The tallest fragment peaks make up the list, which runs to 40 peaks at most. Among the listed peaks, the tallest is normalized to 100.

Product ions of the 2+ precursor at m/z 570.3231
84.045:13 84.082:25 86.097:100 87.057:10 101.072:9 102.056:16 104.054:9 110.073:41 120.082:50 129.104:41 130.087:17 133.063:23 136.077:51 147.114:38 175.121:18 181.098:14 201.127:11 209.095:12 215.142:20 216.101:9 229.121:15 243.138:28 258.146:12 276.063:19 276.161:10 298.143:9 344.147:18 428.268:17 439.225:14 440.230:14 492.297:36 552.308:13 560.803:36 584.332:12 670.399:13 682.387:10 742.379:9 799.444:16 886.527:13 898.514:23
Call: no confident match

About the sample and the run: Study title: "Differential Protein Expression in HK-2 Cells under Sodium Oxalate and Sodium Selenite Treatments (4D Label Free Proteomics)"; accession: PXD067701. Material from Homo sapiens was analysed. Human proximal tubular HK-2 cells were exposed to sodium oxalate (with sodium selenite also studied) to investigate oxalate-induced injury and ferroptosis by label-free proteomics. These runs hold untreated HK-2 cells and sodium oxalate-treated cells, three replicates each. Cleaved with trypsin. Note that the data were acquired on Q Exactive with HCD fragmentation.